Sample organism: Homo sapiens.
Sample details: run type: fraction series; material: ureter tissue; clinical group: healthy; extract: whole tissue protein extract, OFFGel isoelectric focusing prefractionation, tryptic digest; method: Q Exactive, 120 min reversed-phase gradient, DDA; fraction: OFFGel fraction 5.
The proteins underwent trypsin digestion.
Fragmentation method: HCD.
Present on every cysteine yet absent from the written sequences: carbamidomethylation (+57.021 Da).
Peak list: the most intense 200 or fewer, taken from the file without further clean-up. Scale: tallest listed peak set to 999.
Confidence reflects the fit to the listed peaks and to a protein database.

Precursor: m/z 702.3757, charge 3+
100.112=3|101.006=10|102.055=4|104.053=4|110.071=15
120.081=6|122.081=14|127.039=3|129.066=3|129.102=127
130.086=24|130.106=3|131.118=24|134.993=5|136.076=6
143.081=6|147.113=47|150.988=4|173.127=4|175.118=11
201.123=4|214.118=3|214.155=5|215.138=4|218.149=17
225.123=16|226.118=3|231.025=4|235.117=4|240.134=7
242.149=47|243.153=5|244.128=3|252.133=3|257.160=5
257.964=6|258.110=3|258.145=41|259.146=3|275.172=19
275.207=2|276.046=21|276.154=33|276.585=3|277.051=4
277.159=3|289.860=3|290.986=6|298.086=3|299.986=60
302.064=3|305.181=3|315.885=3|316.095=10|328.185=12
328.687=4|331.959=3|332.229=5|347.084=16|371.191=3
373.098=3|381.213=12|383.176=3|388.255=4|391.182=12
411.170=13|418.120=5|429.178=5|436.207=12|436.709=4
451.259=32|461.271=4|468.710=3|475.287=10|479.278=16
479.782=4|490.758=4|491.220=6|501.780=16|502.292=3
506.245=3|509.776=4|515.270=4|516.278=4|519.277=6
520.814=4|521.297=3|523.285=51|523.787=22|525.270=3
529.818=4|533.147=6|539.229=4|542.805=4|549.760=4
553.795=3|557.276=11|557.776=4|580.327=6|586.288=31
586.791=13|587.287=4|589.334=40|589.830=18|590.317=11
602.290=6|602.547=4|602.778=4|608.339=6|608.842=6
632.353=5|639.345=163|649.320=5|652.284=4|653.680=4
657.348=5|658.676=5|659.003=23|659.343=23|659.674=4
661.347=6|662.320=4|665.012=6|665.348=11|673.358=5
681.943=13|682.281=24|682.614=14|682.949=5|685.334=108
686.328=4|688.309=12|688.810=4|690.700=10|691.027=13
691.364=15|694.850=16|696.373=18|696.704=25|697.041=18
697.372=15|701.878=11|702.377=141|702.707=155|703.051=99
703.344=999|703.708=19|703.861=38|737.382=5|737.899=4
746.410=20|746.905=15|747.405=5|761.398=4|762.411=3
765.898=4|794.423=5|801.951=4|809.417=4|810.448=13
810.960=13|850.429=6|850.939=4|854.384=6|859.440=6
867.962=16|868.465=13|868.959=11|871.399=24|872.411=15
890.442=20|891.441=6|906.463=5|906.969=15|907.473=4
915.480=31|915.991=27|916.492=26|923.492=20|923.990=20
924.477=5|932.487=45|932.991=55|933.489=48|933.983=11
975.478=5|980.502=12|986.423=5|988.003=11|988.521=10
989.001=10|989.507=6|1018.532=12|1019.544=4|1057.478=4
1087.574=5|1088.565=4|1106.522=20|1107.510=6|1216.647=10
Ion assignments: y1+ +K 147.113, y2+ +E 276.154, y3+ +D 391.182, y4+ +K 519.277, y5+ +I 632.353, y6+ +E 761.398, y7+ +E 890.442, y8+ +K 1018.532, y8++ 509.776, y12++ 746.410, y13++ +K 810.448, y14++ +D 867.962, y15++ +E 932.487, b2+ +LQ 242.149, b3+ +E 371.191, b9+ 1087.574, b10++ +K 608.339, b12++ +EE 737.382, b15++ +IKD 915.480, y1-H2O+ 129.102, y1-NH3+ 130.086, y2-H2O+ 258.145, y12-NH3++ 737.899, y13-NH3++ 801.951, y14-NH3++ 859.440, y15-H2O++ 923.492, y16-NH3++ 988.003, b2-NH3+ 225.123, b15-H2O++ 906.463, b15-NH3++ 906.969, a2+ 214.155, parent-H2O+++ 696.373, parent-NH3+++ 696.704, parent+++ 702.377, immonium E 102.055, immonium F 120.081, y1-H2O+ isotope 130.106, b2+ isotope 243.153, y2-H2O+ isotope 259.146, y2+ isotope 277.159, b10++ isotope 608.842, parent-NH3+++ isotope 697.041, parent-NH3+++ 2nd isotope 697.372, parent+++ isotope 702.707, y12++ isotope 746.905, y12++ 2nd isotope 747.405, y14++ isotope 868.465, y14++ 2nd isotope 868.959, y7+ isotope 891.441, b15-NH3++ isotope 907.473, y15-H2O++ isotope 923.990, y15++ isotope 932.991, y15++ 2nd isotope 933.489, y15++ 3rd isotope 933.983, y8+ isotope 1019.544
Assignment: LQEDKPTFKKEEIKDEK
Confidence: secure, 99%
Mods: none | Chemical formula: C93H153N23O32 | Explained intensity: 31% | Backbone bonds with an ion: 12 of 16 | Protein match: Caldesmon (CALD1, Q05682) | Protein positions: 451-467 | Species: Homo sapiens | Neutral mass: 2104.105 Da